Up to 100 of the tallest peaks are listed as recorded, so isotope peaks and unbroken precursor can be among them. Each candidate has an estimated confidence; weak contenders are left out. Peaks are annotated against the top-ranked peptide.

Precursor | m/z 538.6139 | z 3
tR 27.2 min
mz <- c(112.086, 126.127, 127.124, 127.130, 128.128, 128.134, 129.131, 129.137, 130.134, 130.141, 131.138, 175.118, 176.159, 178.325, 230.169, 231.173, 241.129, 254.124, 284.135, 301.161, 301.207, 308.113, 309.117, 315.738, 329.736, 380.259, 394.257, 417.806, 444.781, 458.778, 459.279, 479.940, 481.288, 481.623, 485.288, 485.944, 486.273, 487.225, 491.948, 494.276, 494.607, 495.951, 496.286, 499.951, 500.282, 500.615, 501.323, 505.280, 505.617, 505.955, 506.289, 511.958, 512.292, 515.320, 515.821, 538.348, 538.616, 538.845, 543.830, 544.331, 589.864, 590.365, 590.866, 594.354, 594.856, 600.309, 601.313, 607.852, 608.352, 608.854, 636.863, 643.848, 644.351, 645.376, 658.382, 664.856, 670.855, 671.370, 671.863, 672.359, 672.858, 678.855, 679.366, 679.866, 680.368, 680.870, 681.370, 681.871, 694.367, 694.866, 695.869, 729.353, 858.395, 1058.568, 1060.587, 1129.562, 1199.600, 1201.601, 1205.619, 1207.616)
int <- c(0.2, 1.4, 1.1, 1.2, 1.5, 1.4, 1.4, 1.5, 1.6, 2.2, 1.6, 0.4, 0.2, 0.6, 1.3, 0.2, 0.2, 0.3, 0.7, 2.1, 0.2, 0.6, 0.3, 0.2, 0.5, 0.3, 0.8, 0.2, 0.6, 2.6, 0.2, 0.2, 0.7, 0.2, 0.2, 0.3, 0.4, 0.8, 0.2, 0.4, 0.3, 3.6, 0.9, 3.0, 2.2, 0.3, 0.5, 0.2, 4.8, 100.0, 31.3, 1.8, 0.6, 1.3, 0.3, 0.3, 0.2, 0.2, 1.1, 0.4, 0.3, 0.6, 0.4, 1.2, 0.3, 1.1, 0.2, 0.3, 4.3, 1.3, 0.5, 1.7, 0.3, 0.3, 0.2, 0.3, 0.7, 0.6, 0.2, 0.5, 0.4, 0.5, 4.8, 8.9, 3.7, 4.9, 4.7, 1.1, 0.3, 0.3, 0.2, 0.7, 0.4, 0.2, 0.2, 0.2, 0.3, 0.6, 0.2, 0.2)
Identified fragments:
mz,ion
112.086,Imm-R-NH3
126.127,reporter
127.124,reporter
127.130,reporter
128.128,reporter
128.134,reporter
129.131,reporter
129.137,reporter
130.134,reporter
130.141,reporter
131.138,reporter
175.118,y1
230.169,whole tag
231.173,whole tag isotope
301.161,y3-H3PO4
301.207,b1
329.736,b2^2+
394.257,b3^2+
458.778,b4^2+
459.279,b4^2+ isotope
487.225,y5-H3PO4
505.955,parent-H3PO4^3+
506.289,parent-H3PO4^3+ isotope
515.320,b5^2+
515.821,b5^2+ isotope
538.616,parent^3+
543.830,b6^2+
544.331,b6^2+ isotope
600.309,y6-H3PO4
601.313,y6-H3PO4 isotope
608.352,b7^2+
608.854,b7^2+ isotope
636.863,b8^2+
671.370,b9-H3PO4^2+
729.353,y7-H3PO4
858.395,y8-H3PO4
Rank 1: [TMT6plex]-AK[TMT6plex]EELGEGS[Phospho]R
Confidence: very likely
Formula: C59[13C]8H115N16[15N]2O25P
Calculated monoisotopic mass: 1612.8227 Da
Precursor mass error: -1.8 ppm
Cleavages seen: 9 of 9
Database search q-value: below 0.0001
From protein: Trimeric intracellular cation channel type A (Tmem38a, Q3TMP8)
Residues: 281-290
Precursor neutral mass: 1612.820 Da

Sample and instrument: Sample from Mus musculus. Digestion of the proteins employed trypsin. MS instrument: Orbitrap Fusion Lumos.